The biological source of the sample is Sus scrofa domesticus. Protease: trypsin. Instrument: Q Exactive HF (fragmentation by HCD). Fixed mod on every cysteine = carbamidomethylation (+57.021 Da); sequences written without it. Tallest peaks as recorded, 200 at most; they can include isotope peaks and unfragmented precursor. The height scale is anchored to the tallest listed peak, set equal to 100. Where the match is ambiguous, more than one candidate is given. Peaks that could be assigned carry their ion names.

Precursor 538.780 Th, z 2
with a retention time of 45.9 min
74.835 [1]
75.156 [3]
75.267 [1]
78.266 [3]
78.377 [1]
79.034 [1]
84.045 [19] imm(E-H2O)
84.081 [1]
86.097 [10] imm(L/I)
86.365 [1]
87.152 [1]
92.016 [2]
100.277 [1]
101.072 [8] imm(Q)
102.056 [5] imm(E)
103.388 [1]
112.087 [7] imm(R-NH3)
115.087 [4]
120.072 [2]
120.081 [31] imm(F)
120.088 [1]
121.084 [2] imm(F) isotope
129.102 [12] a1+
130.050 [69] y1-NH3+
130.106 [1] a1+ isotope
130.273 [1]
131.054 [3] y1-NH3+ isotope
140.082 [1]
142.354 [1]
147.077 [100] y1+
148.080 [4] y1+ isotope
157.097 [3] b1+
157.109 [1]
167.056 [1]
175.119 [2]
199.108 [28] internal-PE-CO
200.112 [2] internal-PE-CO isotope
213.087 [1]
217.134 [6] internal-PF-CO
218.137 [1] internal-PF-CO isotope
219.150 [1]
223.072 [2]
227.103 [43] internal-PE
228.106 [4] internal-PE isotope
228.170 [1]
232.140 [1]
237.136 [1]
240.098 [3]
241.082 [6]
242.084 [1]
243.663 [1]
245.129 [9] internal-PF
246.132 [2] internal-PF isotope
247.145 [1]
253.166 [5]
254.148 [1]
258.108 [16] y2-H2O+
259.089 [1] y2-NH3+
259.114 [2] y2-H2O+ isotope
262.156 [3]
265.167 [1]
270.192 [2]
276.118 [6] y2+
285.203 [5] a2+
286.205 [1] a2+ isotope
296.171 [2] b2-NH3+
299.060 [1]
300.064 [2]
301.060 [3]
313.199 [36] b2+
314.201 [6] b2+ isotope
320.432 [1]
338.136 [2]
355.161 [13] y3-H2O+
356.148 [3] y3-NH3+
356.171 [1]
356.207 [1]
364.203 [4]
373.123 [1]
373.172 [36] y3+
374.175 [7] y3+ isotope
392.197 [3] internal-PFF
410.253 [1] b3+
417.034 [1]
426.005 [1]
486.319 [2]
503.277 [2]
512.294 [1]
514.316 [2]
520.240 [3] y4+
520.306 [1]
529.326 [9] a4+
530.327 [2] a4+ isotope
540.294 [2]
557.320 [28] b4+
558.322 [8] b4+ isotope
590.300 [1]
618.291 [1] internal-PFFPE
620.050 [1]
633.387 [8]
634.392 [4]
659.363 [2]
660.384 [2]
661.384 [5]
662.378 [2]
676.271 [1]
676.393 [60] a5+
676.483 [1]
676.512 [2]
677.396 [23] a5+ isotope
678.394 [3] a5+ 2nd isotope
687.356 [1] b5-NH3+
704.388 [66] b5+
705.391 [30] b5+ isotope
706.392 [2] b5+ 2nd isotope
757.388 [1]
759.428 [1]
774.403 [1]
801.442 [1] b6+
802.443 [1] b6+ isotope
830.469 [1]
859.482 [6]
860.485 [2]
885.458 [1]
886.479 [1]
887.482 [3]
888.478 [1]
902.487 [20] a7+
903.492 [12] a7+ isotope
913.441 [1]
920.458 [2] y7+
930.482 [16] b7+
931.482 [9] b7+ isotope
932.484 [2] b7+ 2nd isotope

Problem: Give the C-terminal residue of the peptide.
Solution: The residue is glutamine (Q).

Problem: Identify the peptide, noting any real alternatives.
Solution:
* [Carbamyl]-IRPFFPEQ - 0.85
* anything else - 0.15

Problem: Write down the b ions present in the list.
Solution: b1, b2, b3, b4, b5, b6 and b7.

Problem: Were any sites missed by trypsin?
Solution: No, none.

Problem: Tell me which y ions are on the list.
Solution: y1, y2, y3, y4 and y7.